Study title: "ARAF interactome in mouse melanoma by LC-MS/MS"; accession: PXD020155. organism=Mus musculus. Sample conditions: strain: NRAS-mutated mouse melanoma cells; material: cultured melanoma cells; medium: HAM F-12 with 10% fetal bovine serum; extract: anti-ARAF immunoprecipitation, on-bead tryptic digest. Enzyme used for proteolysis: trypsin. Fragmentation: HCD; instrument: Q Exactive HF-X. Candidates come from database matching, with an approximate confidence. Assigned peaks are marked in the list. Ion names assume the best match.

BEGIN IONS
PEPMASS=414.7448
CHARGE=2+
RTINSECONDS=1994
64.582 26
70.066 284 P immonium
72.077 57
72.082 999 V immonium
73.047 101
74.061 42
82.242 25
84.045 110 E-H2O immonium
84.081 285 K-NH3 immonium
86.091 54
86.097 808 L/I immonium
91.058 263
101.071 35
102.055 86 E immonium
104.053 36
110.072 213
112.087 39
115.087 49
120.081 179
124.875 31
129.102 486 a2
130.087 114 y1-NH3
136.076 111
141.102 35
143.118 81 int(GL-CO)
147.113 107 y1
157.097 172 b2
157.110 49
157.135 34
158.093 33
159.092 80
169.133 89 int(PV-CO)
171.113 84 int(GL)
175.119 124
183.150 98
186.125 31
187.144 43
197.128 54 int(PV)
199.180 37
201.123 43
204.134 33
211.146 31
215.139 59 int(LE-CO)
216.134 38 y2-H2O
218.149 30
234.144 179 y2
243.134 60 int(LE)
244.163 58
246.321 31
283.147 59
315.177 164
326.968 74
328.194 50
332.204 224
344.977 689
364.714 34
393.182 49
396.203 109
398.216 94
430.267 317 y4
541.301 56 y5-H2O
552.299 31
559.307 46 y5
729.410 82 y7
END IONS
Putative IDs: {"VGLEPVSK": "very strong, 99%"}
Mods: none; Monoisotopic mass: 827.4753 Da; Intensity explained: 56%; Backbone bonds with an ion: 6 of 7; Source protein: Nucleic acid dioxygenase ALKBH1 (Alkbh1, P0CB42); Residues: 80-87; Species: Mus musculus; Measured neutral mass: 827.475 Da